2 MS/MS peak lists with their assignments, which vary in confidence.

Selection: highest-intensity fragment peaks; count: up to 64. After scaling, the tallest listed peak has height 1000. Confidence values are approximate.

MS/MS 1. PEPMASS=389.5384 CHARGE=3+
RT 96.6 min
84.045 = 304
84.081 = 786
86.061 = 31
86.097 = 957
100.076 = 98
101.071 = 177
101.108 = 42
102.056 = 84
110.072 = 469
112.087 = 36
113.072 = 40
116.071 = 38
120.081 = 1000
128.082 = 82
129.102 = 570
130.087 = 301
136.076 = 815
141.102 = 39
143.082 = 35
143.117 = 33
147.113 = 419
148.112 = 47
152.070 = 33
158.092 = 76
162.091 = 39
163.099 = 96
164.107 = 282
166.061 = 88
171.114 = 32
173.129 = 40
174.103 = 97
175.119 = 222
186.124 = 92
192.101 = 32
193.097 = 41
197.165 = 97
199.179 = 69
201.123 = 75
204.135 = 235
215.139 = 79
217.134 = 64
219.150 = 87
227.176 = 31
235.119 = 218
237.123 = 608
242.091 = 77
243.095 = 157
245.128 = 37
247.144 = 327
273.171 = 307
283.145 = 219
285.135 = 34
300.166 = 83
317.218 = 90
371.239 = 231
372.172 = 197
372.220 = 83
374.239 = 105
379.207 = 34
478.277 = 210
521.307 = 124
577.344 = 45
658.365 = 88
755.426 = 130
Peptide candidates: {"TYFPHFGLGK": 0.75, "another sequence or form": 0.25}
Assignments: immonium F at 120.081 | immonium L/I at 86.097 | immonium Y at 136.076 | immonium K-NH3 at 84.081 | a2 at 237.123 | y1-H2O at 129.102 | immonium H at 110.072 | y1 at 147.113 | y1-NH3 at 130.087 | y2 at 204.135 | int. PH at 235.119 | y7 at 755.426 | y5 at 521.307 | y4 at 374.239 | y2-H2O at 186.124 | y3 at 317.218 | y6 at 658.365 | int. FP-CO at 217.134 | immonium K at 101.108 | int. FP at 245.128 | int. HF at 285.135 | int. GL-CO at 143.117 | int. GL at 171.114

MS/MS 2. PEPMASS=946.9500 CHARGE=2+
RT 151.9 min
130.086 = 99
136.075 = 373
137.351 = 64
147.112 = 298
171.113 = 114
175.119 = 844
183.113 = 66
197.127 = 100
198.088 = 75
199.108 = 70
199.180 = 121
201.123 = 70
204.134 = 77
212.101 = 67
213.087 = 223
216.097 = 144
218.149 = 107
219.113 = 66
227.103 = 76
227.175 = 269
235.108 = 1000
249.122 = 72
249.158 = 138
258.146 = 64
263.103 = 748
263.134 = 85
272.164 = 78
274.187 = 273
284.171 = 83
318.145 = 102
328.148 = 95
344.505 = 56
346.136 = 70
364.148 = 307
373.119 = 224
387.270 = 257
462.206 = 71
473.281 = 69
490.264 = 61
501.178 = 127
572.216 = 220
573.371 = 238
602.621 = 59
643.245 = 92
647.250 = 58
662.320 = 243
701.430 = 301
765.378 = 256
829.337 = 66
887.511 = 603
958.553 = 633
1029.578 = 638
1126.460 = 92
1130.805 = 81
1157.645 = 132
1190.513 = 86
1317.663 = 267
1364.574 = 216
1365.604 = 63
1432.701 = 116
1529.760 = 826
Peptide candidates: {"DFTPDC(+57.02)QAAWQK(+58.01)LVR": 0.75, "another sequence or form": 0.25}
Assignments: a2 at 235.108 | y1 at 175.119 | y12 at 1529.760 | b2 at 263.103 | y8 at 1029.578 | y7 at 958.553 | y6 at 887.511 | b3 at 364.148 | y5 at 701.430 | y2 at 274.187 | y10 at 1317.663 | y3 at 387.270 | y12++ at 765.378 | y4 at 573.371 | int. PDC(+57.02) at 373.119 | int. PD at 213.087 | int. PDC(+57.02)QA at 572.216 | y9 at 1157.645 | int. PDC(+57.02)Q at 501.178 | y11 at 1432.701 | int. TP-CO at 171.113 | int. FT at 249.122 | int. TP at 199.108 | b3-H2O at 346.136

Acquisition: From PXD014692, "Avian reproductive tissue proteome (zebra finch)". Biological source: Taeniopygia guttata. Sample details: run type: fraction series; extract: RIPA buffer protein extract, SDS-PAGE in-gel tryptic digest. Digested with trypsin. Acquisition: HCD on Q Exactive.